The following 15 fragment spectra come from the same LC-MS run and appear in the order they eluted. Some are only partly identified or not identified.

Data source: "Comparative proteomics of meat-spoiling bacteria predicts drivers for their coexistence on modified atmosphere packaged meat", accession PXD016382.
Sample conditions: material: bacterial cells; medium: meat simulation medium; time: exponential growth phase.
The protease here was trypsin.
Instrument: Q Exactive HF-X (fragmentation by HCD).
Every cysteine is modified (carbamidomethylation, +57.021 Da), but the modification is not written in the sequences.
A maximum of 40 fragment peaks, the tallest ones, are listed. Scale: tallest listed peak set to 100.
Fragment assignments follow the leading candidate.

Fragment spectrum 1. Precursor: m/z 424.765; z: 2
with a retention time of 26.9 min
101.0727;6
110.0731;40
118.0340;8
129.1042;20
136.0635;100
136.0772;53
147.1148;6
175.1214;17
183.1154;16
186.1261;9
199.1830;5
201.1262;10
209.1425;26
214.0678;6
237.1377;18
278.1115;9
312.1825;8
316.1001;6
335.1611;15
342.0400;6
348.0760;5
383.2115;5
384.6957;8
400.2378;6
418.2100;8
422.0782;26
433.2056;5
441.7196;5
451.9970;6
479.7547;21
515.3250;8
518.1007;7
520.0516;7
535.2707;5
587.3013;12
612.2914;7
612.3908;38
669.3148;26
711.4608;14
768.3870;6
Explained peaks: y1 +R (175.12), y3 +PQ (400.24), y5 +LV (612.39), y6 +V (711.46), b2 +HV (237.14), y3-NH3 (383.21), a2 (209.14), Q immonium (101.07), H immonium (110.07)
Peptide call: HVLVPQR 99%

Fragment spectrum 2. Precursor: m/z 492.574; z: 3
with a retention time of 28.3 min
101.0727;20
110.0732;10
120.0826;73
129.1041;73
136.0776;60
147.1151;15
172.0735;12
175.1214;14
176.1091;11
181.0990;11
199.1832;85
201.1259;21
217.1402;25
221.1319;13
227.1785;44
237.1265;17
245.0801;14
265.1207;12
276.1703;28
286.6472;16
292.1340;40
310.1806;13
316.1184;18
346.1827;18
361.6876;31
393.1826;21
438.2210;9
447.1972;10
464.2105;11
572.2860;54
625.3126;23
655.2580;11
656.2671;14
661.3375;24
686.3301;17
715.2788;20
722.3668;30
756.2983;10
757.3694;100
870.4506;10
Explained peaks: y1 +R (175.12), y2 +T (276.17), y5 +PHD (625.31), y6 +P (722.37), y6 2+ (361.69), y11 3+ (438.22), internal DEA (316.12), H immonium (110.07), F immonium (120.08), Y immonium (136.08)
Peptide call: YKDEAFPPHDTR 90%
Likely also present: IIANPEGNR [z=2] - b2 (227.18), y5 (572.29), y6 (686.33), y7 (757.37), y8 (870.45)

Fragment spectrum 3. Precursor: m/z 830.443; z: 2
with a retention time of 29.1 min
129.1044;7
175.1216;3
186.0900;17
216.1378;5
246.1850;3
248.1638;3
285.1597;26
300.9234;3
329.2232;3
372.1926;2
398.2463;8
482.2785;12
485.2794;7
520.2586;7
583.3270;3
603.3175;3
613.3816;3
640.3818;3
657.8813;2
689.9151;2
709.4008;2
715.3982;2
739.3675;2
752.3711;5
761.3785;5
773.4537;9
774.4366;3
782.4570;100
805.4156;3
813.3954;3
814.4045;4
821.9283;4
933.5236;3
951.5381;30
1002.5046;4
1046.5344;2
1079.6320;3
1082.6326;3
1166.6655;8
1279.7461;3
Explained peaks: y2 +VK (246.19), y12 2+ (657.88), y13 2+ +D (715.40), prec-NH3 2+ (821.93)
Peptide call: TEDNGKLDQVKGEVK 60%

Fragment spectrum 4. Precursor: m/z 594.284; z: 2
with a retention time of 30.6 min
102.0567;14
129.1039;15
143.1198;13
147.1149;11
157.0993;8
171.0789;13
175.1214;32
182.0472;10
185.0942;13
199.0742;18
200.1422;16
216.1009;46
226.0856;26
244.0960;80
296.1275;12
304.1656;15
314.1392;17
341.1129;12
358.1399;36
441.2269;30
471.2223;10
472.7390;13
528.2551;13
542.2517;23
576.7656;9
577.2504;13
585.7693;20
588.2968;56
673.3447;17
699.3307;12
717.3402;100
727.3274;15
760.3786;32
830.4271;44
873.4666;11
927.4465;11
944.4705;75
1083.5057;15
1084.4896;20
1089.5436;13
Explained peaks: y1 +R (175.12), y2 +E (304.17), y3 +H (441.23), y4 +F (588.30), y5 +E (717.34), y6 +I (830.43), y7 +N (944.47), y7 2+ (472.74), b2 +NE (244.10), b3 +N (358.14), b4 +I (471.22), y5-H2O (699.33), y7-NH3 (927.45), y8-H2O 2+ (528.26), b2-H2O (226.09), b3-NH3 (341.11), a2 (216.10), prec-NH3 2+ (585.77), E immonium (102.06)
Peptide call: NENIEFHER 99%

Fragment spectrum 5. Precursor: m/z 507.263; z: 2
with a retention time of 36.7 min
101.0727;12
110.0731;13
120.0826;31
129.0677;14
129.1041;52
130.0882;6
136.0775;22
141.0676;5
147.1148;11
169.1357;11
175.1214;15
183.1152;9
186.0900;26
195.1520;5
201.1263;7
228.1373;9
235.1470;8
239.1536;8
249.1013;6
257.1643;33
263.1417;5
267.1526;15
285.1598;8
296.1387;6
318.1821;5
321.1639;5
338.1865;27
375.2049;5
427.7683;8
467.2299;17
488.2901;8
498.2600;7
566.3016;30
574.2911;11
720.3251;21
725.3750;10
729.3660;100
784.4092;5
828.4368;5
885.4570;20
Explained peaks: y1 +R (175.12), y2 +Y (338.19), y3 +E (467.23), y4 +V (566.30), y5 +Y (729.37), y6 +V (828.44), y7 +G (885.46), b2 +GA (129.07), b3 +G (186.09), b4 +V (285.16), y2-NH3 (321.16), a2 (101.07), a4 (257.16), prec-H2O 2+ (498.26), internal AGV (228.14), internal VY-CO (235.15), internal VY (263.14), Y immonium (136.08)
Peptide call: GAGVYVEYR 99%

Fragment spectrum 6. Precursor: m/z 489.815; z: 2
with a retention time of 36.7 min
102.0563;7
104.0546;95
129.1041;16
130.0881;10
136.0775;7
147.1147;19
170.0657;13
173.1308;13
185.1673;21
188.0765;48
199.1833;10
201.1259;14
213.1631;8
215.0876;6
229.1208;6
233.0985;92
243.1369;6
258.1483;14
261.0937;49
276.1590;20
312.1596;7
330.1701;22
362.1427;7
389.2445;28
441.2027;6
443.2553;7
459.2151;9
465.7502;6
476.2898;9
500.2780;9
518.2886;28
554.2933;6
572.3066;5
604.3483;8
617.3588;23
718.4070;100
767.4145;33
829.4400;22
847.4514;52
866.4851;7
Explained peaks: y1 +K (147.11), y1-NH3 (130.09), a2 (199.18)
Peptide call: IIQLIHNK 60%

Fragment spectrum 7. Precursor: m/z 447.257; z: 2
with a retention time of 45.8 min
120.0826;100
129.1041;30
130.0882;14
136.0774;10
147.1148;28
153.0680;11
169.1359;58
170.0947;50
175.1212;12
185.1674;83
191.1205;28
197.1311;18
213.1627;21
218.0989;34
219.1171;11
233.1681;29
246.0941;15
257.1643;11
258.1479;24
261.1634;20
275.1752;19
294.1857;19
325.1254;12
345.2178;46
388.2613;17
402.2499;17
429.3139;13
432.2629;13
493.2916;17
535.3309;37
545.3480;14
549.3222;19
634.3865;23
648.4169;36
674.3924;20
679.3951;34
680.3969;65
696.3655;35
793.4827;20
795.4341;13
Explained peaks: y1 +K (147.11), y2 +Q (275.18), y3 +I (388.26), y4 +F (535.33), y5 +L (648.42), b2 +NM (246.09), y1-H2O (129.10), y1-NH3 (130.09), y2-H2O (257.16), y2-NH3 (258.15), a2 (218.10), F immonium (120.08)
Peptide call: NMLFIQK 99%

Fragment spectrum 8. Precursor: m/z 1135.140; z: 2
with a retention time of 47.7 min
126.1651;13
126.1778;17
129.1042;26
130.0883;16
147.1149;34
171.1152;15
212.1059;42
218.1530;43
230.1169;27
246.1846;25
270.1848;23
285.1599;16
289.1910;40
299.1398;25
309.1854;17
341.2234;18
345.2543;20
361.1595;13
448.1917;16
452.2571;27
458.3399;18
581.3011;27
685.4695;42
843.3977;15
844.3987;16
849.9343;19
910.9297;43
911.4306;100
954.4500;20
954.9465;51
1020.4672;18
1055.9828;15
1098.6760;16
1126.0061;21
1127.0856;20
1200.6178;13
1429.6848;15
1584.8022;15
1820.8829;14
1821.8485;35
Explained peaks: y1 +K (147.11), y2 +V (246.18), y3 +V (345.25), y4 +L (458.34), y7 +GGI (685.47), y11 (1098.68), b2 +AV (171.12), b3 +V (270.18), b4 +A (341.22), b16 (1584.80), b18 2+ +GG (849.93), y1-H2O (129.10), y1-NH3 (130.09)
Peptide call: AVVATSAEEANKNAIDGGILVVK 90%
Likely also present: ASAMSPYMNDKEVFDEYAAK [z=2] - y2 (218.15), b3 (230.12), y3 (289.19), b4 (361.16), b5 (448.19), y4 (452.26), y5 (581.30), y7 (843.40)

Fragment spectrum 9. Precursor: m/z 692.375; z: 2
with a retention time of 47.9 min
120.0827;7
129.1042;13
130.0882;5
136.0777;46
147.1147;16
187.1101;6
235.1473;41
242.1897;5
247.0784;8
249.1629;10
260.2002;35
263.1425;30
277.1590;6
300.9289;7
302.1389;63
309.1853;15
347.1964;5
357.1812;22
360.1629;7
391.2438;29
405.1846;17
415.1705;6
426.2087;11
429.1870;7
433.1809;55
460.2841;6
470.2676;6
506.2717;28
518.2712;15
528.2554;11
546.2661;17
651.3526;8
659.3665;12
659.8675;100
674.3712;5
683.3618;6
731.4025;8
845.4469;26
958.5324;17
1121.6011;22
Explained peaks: y1 +K (147.11), y3 +AE (347.20), y4 +I (460.28), y7 +AAE (731.40), y8 +N (845.45), y9 +L (958.53), y10 +Y (1121.60), b2 +VY (263.14), b3 +Y (426.21), y1-H2O (129.10), y1-NH3 (130.09), a2 (235.15), prec-H2O 2+ (683.36), Y immonium (136.08)
Peptide call: VYYLNAAEIAEK 99%

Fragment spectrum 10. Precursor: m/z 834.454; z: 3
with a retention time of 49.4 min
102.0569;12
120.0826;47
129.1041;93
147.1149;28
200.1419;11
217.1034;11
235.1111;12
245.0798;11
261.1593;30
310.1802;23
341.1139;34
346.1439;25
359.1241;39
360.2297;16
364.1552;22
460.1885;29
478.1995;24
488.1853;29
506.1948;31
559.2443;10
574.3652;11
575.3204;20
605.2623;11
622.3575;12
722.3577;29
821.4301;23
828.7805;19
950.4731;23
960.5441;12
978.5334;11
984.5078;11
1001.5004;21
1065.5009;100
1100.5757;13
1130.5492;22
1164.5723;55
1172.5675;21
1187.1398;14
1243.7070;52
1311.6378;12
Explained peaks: y1 +K (147.11), y5 (574.37), y9 (960.54), y12 +PSV (1243.71), y12 2+ (622.36), b5 (559.24), b11 (1130.55), y1-H2O (129.10), prec-NH3 3+ (828.78), E immonium (102.06)
Peptide call: KDEADLSAQTAKPSVSLADLSNLK 90%
Likely also present: EDNFVDEVM[Oxidation]SQVNK [z=2] - b2 (245.08), y2 (261.16), b3 (359.12), y3 (360.23), b4 (506.19), y5 (575.32), b5 (605.26), y6 (722.36), y7 (821.43), y8 (950.47), y9 (1065.50), y10 (1164.57), y11 (1311.64)

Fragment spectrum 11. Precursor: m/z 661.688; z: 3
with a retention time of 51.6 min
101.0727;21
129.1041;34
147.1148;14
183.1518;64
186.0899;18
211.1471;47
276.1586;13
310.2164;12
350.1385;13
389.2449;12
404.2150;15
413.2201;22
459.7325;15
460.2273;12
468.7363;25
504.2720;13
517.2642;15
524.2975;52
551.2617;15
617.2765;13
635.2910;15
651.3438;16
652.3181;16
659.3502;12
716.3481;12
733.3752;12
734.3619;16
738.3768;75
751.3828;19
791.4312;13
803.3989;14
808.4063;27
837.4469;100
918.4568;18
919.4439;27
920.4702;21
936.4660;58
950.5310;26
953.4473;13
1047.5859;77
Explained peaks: y1 +K (147.11), y2 +E (276.16), y3 +I (389.24), y4 +D (504.27), y5 +F (651.34), y6 +S (738.38), y7 +V (837.45), y8 +L (950.53), y9 +P (1047.59), y9 2+ (524.30), b2 +QG (186.09), b5 +EHV (551.26), b6 +T (652.32), b7 +V (751.38), b8 +G (808.41), b9 +Q (936.47), b9 2+ (468.74), b10 2+ +P (517.26), y1-H2O (129.10), b6-NH3 (635.29), b7-H2O (733.38), b7-NH3 (734.36), b9-H2O (918.46), b9-NH3 (919.44), b9-H2O 2+ (459.73), b9-NH3 2+ (460.23), a1 (101.07), internal PL-CO (183.15), internal PL (211.15), internal PLV (310.22), internal SFD (350.14), internal PLVSFD (659.35)
Peptide call: QGEHVTVGQPLVSFDIEK 99%

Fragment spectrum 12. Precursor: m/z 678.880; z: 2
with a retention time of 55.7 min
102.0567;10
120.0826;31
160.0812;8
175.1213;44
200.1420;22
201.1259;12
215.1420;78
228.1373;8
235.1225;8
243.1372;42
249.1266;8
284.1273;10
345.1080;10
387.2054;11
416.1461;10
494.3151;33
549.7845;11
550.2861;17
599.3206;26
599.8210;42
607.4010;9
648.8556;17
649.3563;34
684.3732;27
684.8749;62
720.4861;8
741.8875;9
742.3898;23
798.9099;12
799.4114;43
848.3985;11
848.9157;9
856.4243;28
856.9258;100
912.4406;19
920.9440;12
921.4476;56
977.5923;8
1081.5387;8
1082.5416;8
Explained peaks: y4 (494.32), y5 +L (607.40), y6 +I (720.49), y8 +EQ (977.59), F immonium (120.08)
Peptide call: MTFEQILPHLK 90%

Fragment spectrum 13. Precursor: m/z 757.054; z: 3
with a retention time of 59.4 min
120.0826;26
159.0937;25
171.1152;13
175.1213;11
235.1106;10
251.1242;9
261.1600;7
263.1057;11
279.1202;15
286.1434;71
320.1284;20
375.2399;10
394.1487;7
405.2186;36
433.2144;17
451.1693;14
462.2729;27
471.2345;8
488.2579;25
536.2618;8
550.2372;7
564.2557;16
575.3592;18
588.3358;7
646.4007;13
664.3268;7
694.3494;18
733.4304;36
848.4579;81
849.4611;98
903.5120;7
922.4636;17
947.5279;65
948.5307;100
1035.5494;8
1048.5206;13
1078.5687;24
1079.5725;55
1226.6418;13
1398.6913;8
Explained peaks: y6 (694.35), y8 +DL (922.46), y9 +I (1035.55), b11 (1048.52), F immonium (120.08), W immonium (159.09)
Peptide call: KGTGQGSDFLGWIDLPTAYDK 60%

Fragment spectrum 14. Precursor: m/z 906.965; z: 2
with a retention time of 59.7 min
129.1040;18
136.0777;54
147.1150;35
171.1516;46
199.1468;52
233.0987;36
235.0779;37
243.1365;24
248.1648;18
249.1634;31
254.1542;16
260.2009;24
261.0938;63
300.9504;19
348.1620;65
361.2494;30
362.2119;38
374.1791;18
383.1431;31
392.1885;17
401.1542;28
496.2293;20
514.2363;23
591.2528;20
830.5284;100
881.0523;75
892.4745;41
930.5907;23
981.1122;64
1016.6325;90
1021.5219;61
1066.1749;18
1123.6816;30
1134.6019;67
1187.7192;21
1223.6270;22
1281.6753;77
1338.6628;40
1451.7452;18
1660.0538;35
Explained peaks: y1 +K (147.12), y2 +T (248.16), y3 +L (361.25), y8 (892.47), y9 +E (1021.52), y10 +L (1134.60), y11 +F (1281.68), b2 +EM (261.09), y1-H2O (129.10), b4-H2O (401.15), b5-H2O (514.24), a2 (233.10)
Peptide call: EMASLFLESDESILTK 99%

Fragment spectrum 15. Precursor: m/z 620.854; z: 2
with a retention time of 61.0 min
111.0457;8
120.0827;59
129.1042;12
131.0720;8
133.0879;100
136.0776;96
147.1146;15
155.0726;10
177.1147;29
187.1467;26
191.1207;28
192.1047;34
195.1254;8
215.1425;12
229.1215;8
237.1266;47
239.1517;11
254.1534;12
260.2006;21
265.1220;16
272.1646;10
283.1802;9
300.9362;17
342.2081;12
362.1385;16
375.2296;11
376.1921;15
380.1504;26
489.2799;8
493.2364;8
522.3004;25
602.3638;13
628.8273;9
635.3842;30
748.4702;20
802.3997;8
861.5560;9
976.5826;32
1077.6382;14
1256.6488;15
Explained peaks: y1 +K (147.11), y2 +I (260.20), y3 +D (375.23), y4 +F (522.30), y5 +L (635.38), y6 +I (748.47), y7 +L (861.56), y8 +D (976.58), y9 +T (1077.64), b2 +YT (265.12), b3 +D (380.15), b4 +L (493.24), y1-H2O (129.10), b3-H2O (362.14), a2 (237.13), internal DL (229.12), internal DLI (342.21), internal LFD (376.19), internal ILFD (489.28), F immonium (120.08), Y immonium (136.08)
Peptide call: YTDLILFDIK 99%